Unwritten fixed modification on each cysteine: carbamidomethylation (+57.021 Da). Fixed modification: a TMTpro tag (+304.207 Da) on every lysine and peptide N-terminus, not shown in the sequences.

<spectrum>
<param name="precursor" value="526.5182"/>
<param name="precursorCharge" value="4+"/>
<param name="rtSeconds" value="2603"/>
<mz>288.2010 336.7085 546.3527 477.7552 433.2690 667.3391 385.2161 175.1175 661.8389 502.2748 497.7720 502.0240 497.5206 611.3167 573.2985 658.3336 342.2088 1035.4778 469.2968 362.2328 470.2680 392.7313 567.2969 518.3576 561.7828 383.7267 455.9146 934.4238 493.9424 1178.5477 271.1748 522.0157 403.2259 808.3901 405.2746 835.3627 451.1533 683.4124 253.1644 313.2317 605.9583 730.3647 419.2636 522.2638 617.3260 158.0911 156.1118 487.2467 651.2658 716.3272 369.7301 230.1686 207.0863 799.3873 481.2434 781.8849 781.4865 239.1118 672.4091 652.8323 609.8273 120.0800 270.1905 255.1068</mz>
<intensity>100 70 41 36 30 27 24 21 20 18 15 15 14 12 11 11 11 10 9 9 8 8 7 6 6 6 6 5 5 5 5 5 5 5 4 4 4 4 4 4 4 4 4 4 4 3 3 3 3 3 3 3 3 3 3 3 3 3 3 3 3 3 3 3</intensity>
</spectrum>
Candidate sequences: {"GALHTVS(+79.97)HEDIRDIR": "secure"}
Calculated monoisotopic mass: 2102.0595 Da | Intensity explained: 69% | Backbone bonds with an ion: 9 of 14 | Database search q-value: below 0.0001 | Protein's organism: Homo sapiens | Measured neutral mass: 2102.044 Da | Order not fixed by the main ion series: V6-D10, I11-R12
Marked peaks:
m/z 158.0911: y1-NH3
m/z 175.1175: y1
m/z 239.1118: internal HT
m/z 270.1905: y2-H2O
m/z 271.1748: y2-NH3
m/z 288.2010: y2
m/z 336.7085: y5++
m/z 342.2088: b4++
m/z 362.2328: b1
m/z 383.7267: b5-H2O++
m/z 385.2161: y3-H2O
m/z 392.7313: b5++
m/z 403.2259: y3
m/z 405.2746: a2
m/z 433.2690: b2
m/z 502.0240: prec-H3PO4++++
m/z 502.2748: prec-H3PO4++++ 13C
m/z 518.3576: a3
m/z 522.0157: prec-H2O++++
m/z 522.2638: prec-NH3++++
m/z 546.3527: b3
m/z 561.7828: y9-H3PO4++
m/z 605.9583: b13+++
m/z 609.8273: b9-H3PO4++
m/z 611.3167: y10-H3PO4++
m/z 661.8389: y11-H3PO4++
m/z 667.3391: b10-H3PO4++
m/z 672.4091: y5
m/z 683.4124: b4
m/z 716.3272: b10++
m/z 730.3647: y12-H3PO4++

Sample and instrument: The study's record names Homo sapiens and Bos taurus. Experimental condition: strain: Expi293; material: cell line tryptic peptides; treatment: pooled quench conditions; extract: phosphopeptide enriched (Zr IMAC); pooled channels: Tris, hydroxylamine, methylamine quench. The protein sample was treated with trypsin for digestion. Acquisition: HCD on Orbitrap Ascend.